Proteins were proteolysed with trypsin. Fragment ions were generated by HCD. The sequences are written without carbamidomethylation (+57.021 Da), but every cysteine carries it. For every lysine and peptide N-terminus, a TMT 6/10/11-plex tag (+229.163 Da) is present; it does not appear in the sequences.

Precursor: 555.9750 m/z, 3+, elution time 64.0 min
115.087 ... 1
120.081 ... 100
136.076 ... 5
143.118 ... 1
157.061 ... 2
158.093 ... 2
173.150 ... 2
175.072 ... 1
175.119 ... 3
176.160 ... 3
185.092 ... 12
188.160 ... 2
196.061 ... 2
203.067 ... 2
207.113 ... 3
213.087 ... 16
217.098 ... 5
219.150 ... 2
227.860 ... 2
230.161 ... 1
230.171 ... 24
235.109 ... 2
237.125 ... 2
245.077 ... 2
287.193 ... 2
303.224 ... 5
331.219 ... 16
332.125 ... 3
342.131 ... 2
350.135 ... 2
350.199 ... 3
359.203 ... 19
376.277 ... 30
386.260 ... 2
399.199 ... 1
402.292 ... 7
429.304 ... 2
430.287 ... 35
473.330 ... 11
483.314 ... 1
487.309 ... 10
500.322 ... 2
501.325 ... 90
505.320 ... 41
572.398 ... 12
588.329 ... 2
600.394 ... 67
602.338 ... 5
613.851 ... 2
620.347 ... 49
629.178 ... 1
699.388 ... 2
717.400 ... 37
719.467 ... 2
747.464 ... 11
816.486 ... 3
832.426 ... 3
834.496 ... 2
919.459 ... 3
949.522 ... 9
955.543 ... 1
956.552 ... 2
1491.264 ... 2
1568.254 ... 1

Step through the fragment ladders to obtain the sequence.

At charge 3+, a precursor m/z of 555.9750 gives a neutral mass of 1664.903 Da.

Starting from water plus a proton (19.018), the y series reads from the C-terminus:
y1 376.277: +357.259 = K(+229.16)
y2 505.320: +129.043 = E
y3 620.347: +115.027 = D
y4 717.400: +97.053 = P
y5 832.426: +115.026 = D
y6 919.459: +87.033 = S
What remains between the final y ion and the whole peptide (MH+)? 746.45 = tentatively C(+57.02) + K(+229.16), after taking off the terminal +229.16, order unknown

b series (read from the N-terminus; start 1.007, a proton):
b1 331.219: +330.212 = T with the terminal +229.16
b2 430.287: +99.068 = V
b3 501.325: +71.038 = A
b4 600.394: +99.069 = V
b5 747.464: +147.070 = F
b6 834.496: +87.032 = S
b7 949.522: +115.026 = D

The spectrum matches TVAVFSDPDEK, whose calculated mass is 1664.903 Da.

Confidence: almost certain
Assignments: 376.277 -> y1, 505.320 -> y2, 620.347 -> y3, 717.400 -> y4, 359.203 -> y4(2+), 832.426 -> y5, 919.459 -> y6, 331.219 -> b1, 430.287 -> b2, 501.325 -> b3, 600.394 -> b4, 747.464 -> b5, 834.496 -> b6, 949.522 -> b7, 487.309 -> y2-H2O, 602.338 -> y3-H2O, 699.388 -> y4-H2O, 350.199 -> y4-H2O(2+), 483.314 -> b3-H2O, 816.486 -> b6-H2O, 303.224 -> a1, 402.292 -> a2, 473.330 -> a3, 572.398 -> a4, 719.467 -> a5, 175.072 -> int SD-CO, 185.092 -> int DP-CO, 203.067 -> int SD, 207.113 -> int FS-CO, 213.087 -> int DP, 217.098 -> int FS-H2O, 235.109 -> int FS, 245.077 -> int DE, 332.125 -> int FSD-H2O, 342.131 -> int PDE, 350.135 -> int FSD, 120.081 -> imm(F), 230.171 -> cleaved tag